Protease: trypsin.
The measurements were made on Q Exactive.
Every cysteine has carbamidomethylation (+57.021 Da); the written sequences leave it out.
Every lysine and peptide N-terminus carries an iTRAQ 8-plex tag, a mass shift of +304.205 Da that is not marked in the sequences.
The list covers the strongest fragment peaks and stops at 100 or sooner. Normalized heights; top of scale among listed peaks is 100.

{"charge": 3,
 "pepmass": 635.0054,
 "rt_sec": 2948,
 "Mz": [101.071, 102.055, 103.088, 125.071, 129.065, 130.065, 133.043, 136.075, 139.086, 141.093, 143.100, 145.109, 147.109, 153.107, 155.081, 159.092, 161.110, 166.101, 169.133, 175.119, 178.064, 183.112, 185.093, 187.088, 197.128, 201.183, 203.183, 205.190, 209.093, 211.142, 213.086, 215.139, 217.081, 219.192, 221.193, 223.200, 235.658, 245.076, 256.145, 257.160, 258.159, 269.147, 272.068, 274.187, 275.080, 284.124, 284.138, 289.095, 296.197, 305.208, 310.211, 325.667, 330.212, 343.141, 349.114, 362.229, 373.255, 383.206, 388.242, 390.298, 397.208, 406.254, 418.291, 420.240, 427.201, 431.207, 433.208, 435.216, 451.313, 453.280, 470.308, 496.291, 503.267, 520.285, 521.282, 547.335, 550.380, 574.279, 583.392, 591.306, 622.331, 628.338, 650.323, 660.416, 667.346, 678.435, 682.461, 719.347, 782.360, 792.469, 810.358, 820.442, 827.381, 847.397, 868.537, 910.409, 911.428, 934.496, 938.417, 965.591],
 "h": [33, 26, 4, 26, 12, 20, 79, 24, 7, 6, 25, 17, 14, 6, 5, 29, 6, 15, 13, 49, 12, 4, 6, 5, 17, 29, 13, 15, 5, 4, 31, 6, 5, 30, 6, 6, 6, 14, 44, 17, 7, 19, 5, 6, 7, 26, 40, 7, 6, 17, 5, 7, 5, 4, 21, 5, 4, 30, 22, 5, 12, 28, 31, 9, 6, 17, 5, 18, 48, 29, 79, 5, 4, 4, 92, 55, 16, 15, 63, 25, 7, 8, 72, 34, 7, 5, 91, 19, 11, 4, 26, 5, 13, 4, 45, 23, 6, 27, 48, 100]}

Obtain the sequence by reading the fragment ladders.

Precursor neutral mass is 1901.994 Da (m/z 635.0054, charge state 3+).

Series: y; read from: C-terminus; start: water plus a proton (19.018):
y1 175.119: +156.101 = R
y2 274.187: +99.068 = V
y3 373.255: +99.068 = V
y4 470.308: +97.053 = P
y5 583.392: +113.084 = L/I
y6 682.461: +99.069 = V
y7 868.537: +186.076 = W
y8 965.591: +97.054 = P
What remains between the final y ion and the whole peptide (MH+)? 937.41 = an unread stretch

With a proton (1.007) as the starting point, the b ladder from the N-terminus reads:
b2 521.282: +520.275 = possibly D + T, or E + S, after taking off the terminal +304.21 (order not shown)
b3 650.323: +129.041 = E
b4 810.358: +160.035 = C(+57.02)
b5 938.417: +128.059 = Q

What the steps support is [520.275 Da]ECQPWVLPVVR; they leave the rest open. Mass does not tell L from I, so L stands for either.

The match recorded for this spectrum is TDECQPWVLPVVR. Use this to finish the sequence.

520.275 Da is [+304.2054]-TD, whose residues add up to 520.280.
Peptide mass: 1901.998 Da (calculated).

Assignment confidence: 99%
Explained peaks:
immonium Q 101.071
immonium E 102.055
immonium C(cam) 133.043
immonium W 159.092
internal PV-CO 169.133
y(1) 175.119
internal PV 197.128
internal LP 211.142
internal DE-CO 217.081
y(4)^2 235.658
internal DE 245.076
internal PW-CO 256.145
y(2)-NH3 257.160
y(2) 274.187
internal PW 284.138
internal CQ 289.095
internal PVV 296.197
internal VLP 310.211
y(3) 373.255
internal PWV 383.206
y(4)-NH3 453.280
y(4) 470.308
internal PWVL 496.291
b(2) 521.282
y(5) 583.392
a(3) 622.331
b(3) 650.323
y(6) 682.461
a(4) 782.360
b(4) 810.358
y(7) 868.537
b(5) 938.417
y(8) 965.591